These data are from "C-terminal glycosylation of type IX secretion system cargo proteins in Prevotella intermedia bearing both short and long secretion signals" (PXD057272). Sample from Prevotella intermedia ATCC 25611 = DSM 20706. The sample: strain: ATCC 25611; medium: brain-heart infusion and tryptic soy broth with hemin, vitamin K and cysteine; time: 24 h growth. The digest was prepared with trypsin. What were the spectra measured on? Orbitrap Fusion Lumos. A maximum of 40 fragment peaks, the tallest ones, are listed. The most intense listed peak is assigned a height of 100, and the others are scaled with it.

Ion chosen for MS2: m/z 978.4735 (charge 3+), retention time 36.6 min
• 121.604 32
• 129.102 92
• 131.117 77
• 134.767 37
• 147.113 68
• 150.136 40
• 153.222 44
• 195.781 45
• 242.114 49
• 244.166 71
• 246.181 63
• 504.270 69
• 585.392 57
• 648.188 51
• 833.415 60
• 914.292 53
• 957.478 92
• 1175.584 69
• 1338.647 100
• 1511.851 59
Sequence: IQTNSKYDEM[Oxidation]LKQYNLDITDEEVK
Conf.: probable
Competing matches: none found
Molecular formula: C126H201N31O47S
Precursor mass error: -0.9 ppm
Intensity explained: 42%
Cleavages seen: 6 of 23
Neutral mass: 2932.399 Da
Annotation: y1-H2O (129.102), y1 (147.113), y2 (246.181), y4 (504.270), y7 (833.415), y10 (1175.584), y11 (1338.647)